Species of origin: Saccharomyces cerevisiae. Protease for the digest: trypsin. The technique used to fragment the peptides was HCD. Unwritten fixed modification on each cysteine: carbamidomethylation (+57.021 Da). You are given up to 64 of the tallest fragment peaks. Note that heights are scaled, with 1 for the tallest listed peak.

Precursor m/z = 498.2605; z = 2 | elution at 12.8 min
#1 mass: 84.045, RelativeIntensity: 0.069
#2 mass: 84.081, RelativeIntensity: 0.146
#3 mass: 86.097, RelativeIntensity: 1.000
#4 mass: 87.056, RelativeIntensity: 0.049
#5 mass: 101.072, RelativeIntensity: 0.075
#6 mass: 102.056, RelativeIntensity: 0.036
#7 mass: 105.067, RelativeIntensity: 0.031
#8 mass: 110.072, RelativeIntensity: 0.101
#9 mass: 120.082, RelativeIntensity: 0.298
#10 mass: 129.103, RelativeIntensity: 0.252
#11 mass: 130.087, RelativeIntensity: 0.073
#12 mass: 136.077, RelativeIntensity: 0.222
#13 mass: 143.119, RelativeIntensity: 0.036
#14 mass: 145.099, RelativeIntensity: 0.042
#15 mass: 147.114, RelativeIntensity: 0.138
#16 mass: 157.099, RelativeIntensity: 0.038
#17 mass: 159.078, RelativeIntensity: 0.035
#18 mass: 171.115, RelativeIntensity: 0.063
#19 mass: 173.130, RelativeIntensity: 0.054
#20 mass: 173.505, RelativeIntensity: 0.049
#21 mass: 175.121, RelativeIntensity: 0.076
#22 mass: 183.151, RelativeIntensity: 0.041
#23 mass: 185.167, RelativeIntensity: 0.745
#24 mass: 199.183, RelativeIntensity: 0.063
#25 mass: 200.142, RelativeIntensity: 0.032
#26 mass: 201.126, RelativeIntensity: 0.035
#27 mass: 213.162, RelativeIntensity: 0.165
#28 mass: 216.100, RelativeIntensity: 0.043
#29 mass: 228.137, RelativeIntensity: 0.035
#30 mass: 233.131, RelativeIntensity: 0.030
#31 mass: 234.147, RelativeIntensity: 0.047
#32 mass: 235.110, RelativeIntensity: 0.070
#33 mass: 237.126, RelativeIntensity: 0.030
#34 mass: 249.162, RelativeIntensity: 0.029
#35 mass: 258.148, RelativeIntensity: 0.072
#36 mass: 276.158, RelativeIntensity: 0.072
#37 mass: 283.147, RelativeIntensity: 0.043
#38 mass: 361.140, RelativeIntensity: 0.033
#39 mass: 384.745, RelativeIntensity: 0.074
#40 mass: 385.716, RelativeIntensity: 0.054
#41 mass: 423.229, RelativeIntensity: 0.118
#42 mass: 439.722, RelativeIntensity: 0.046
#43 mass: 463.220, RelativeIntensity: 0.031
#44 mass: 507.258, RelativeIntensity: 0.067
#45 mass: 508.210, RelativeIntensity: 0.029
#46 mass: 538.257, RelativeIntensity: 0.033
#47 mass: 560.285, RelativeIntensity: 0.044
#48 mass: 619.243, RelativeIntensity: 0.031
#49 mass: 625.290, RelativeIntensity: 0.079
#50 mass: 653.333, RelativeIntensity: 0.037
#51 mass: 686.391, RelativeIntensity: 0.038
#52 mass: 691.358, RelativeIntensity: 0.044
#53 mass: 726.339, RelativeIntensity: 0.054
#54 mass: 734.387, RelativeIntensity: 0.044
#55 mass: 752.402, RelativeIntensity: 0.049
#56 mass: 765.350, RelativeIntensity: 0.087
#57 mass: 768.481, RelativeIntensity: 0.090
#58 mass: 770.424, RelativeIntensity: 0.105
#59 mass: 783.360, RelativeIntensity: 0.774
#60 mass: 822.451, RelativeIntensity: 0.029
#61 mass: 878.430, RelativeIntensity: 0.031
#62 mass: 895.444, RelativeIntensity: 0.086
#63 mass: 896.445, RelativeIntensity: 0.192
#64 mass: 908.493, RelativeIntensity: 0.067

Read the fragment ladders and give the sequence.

The neutral mass calculated from the precursor m/z 498.2605 and charge 2+ is 994.506 Da.

For the y series, read from the C-terminus and start from water plus a proton (19.018):
y1 147.114: +128.096 = K
y2 276.158: +129.044 = E
y3 423.229: +147.071 = F
y4 538.257: +115.028 = D
y5 625.290: +87.033 = S
y6 726.339: +101.049 = T
y7 783.360: +57.021 = G
y8 896.445: +113.085 = L/I
Last y ion to MH+: 99.07 = V

It matches VLGTSDFEK, which is 994.497 Da by calculation. The ladders do not distinguish L from I.

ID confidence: high
Fragment assignments:
84.045,imm(E-H2O)
84.081,imm(K-NH3)
86.097,imm(L/I)
102.056,imm(E)
120.082,imm(F)
129.103,y1-H2O
130.087,y1-NH3
143.119,int LG-CO
147.114,y1
159.078,int GT
171.115,int LG
185.167,a2
213.162,b2
258.148,y2-H2O
276.158,y2
361.140,int GTSD
423.229,y3
439.722,y8-H2O^2
538.257,y4
625.290,y5
726.339,y6
765.350,y7-H2O
783.360,y7
878.430,y8-H2O
896.445,y8